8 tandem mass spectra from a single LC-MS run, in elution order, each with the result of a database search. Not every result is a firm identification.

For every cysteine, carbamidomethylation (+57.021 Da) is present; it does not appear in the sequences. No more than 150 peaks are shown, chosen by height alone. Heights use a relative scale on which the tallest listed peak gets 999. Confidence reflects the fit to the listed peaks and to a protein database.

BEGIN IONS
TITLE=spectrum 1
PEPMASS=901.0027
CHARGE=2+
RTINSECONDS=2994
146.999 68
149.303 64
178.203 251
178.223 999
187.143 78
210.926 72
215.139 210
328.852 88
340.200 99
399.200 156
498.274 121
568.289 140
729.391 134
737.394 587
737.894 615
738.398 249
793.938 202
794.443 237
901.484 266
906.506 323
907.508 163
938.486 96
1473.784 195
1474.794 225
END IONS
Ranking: {"TILPK(+114.04)NNPPTIVHDK": "90%"}
Fragment annotation:
399.200  y3
906.506  y8
1473.784  y12
737.394  y12²⁺
793.938  y13²⁺
215.139  b2
187.143  a2
737.894  y12²⁺+i
738.398  y12²⁺+2i
794.443  y13²⁺+i
907.508  y8+i
1474.794  y12+i

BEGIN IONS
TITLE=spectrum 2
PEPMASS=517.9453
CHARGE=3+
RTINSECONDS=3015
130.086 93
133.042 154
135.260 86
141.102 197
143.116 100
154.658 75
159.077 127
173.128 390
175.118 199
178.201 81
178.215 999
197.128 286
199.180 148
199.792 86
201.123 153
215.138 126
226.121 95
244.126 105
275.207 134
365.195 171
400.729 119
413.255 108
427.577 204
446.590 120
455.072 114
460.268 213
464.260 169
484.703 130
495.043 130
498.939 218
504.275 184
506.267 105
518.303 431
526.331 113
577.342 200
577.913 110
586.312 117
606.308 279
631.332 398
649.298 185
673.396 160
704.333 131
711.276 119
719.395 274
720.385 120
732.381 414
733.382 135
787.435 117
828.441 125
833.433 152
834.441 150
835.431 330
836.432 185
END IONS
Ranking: {"K(+114.04)AVLFCLSEDKK": "90%"}
Fragment annotation:
275.207  y2
606.308  y5
719.395  y6
413.255  b3
526.331  b4
673.396  b5
833.433  b6
130.086  y1-NH3
133.042  immonium C(cam)
834.441  b6+i

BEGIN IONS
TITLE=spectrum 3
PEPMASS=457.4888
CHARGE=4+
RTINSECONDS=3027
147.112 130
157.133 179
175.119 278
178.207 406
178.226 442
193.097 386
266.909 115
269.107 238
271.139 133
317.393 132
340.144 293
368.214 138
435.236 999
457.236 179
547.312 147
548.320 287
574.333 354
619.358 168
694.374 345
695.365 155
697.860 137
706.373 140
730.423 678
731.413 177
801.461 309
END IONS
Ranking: {"MHAPGK(+114.04)GLSQSALPYR": "90%"}
Fragment annotation:
175.119  y1
435.236  y3
548.320  y4
619.358  y5
269.107  b2
340.144  b3

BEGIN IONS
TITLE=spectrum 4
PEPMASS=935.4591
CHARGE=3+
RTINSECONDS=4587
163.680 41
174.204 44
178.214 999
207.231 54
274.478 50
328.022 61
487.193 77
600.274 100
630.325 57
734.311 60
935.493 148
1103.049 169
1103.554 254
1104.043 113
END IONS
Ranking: {"(-17.03)-QGFGNLPICMAK(+114.04)THLSLSHNPEQK": "55%", "(-17.03)-QGFGNLPICMAKTHLSLSHNPEQK(+114.04)": "5%"}
The peaks do not settle the modification site.
Fragment annotation (top candidate):
1103.049  y18²⁺
487.193  b5
600.274  b6
1103.554  y18²⁺+i

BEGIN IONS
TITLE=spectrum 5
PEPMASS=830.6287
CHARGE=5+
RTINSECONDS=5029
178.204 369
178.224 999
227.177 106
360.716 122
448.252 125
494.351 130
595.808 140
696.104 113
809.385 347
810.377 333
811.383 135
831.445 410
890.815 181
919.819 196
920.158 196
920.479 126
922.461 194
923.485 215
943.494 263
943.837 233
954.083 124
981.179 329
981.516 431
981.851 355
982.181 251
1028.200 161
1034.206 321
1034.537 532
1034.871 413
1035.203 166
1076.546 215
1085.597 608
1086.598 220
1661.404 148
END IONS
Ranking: {"IHVSDQELQSANASVDDSRLEELK(+114.04)ATLPSPDKLPGFK": "60%"}
Fragment annotation:
448.252  y4
1085.597  y10
981.179  y26³⁺
1076.546  y29³⁺
809.385  b7
922.461  b8
981.516  y26³⁺+i
981.851  y26³⁺+2i
982.181  y26³⁺+3i
1086.598  y10+i

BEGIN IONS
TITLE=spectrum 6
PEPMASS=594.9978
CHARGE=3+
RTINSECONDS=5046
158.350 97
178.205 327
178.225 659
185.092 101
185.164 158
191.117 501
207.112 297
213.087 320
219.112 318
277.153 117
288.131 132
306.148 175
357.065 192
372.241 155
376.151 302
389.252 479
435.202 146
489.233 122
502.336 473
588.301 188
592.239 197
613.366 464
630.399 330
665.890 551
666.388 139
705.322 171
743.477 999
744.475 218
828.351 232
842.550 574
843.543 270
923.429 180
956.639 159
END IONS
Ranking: {"FASFPDYLVIQIK(+114.04)K": "95%"}
Fragment annotation:
389.252  y2
502.336  y3
630.399  y4
743.477  y5
372.241  y5²⁺
842.550  y6
665.890  y10²⁺
219.112  b2
306.148  b3
828.351  b7
613.366  y4-NH3
288.131  b3-H2O
435.202  b4-H2O
923.429  b8-H2O
191.117  a2
185.092  internal PD-CO
213.087  internal PD
277.153  internal YL
376.151  internal PDY
489.233  internal PDYL
588.301  internal PDYLV
666.388  y10²⁺+i
744.475  y5+i

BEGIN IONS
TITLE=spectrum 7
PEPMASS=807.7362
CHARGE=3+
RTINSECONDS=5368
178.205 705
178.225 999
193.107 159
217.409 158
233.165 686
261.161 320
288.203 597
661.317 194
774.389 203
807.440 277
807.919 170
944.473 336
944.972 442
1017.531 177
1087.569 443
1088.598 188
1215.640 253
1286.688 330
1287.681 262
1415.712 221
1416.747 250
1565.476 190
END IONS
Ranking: {"LFSADPFDLEAQAK(+114.04)IEEDIR": "90%"}
Fragment annotation:
288.203  y2
661.317  y5
774.389  y6
1087.569  y8
1215.640  y9
1286.688  y10
1415.712  y11
944.473  y15²⁺
261.161  b2
233.165  a2
944.972  y15²⁺+i
1287.681  y10+i

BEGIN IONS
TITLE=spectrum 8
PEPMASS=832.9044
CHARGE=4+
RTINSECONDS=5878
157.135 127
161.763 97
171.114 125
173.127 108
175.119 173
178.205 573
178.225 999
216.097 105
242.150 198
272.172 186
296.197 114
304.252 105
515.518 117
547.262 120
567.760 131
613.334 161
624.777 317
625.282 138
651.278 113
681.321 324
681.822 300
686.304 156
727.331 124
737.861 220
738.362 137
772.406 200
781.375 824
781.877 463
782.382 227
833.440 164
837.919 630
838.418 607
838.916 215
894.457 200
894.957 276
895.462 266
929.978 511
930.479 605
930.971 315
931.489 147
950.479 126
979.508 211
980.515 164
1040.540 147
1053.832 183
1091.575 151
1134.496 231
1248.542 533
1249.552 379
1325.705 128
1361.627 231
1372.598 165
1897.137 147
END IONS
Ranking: {"GLADKQGPEECDAVALLSLINSCDHFVVDR": "90%"}
Fragment annotation:
175.119  y1
772.406  y6
1134.496  y9
567.760  y9²⁺
1248.542  y10
624.777  y10²⁺
1361.627  y11
681.321  y11²⁺
737.861  y12²⁺
781.375  y13²⁺
837.919  y14²⁺
894.457  y15²⁺
929.978  y16²⁺
979.508  y17²⁺
171.114  b2
242.150  b3
613.334  b6
686.304  b13²⁺
727.331  b14-NH3²⁺
625.282  y10²⁺+i
681.822  y11²⁺+i
738.362  y12²⁺+i
781.877  y13²⁺+i
782.382  y13²⁺+2i
838.418  y14²⁺+i
838.916  y14²⁺+2i
894.957  y15²⁺+i
895.462  y15²⁺+2i
930.479  y16²⁺+i
1249.552  y10+i

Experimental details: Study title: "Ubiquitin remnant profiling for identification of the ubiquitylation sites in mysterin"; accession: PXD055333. The origin of the sample is Homo sapiens. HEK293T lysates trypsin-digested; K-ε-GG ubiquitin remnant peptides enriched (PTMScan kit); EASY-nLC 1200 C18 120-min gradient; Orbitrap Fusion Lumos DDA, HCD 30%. Recorded for this sample: strain: HEK293T; material: cells; genotype: mysterin ATPase mutant (K2426A/K2775A) overexpression; extract: K-ε-GG ubiquitin remnant peptide enrichment. The protein sample was treated with trypsin for digestion. The spectra come from Orbitrap Fusion Lumos, and fragmentation was by HCD.